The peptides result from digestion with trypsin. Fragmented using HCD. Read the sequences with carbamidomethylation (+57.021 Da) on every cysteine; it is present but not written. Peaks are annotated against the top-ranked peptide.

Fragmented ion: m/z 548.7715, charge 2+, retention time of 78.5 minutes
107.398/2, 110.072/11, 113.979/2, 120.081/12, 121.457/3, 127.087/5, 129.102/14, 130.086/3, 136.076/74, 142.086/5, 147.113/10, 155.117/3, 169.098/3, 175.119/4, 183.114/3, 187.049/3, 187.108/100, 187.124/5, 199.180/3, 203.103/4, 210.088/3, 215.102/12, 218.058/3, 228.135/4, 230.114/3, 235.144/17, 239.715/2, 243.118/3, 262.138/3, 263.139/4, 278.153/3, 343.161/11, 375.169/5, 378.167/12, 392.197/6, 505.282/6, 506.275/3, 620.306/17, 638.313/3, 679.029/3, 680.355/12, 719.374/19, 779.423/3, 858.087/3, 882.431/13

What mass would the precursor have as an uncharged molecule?
Multiplying (m/z − 1.00728) by 2 gives a neutral mass of 1095.528 Da.

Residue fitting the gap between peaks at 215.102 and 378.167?
The step is 163.065; tyrosine (Y) has residue mass 163.063 and matches it.

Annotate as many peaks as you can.
y1 +K 147.113
y2 +M 278.153
y5 +NLD 620.306
y6 +V 719.374
y7 +Y 882.431
b2 +DV 215.102
b3 +Y 378.167
y1-18 129.102
y1-17 130.086
y3-18 375.169
a2 187.108
internal-NL 228.135
internal-VY-28 235.144
internal-VY 263.139
internal-NLD 343.161
Imm-Y 136.076

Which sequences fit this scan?
DVYVNLDMK
Confidence: 0.98

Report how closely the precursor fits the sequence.
Theory gives m/z 548.7708; the error is then +1.3 ppm.

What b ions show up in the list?
b2 and b3.

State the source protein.
Coagulation factor XI (F11, Q91Y47, Mus musculus), residues 113 to 121.

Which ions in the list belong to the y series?
y1, y2, y5, y6 and y7.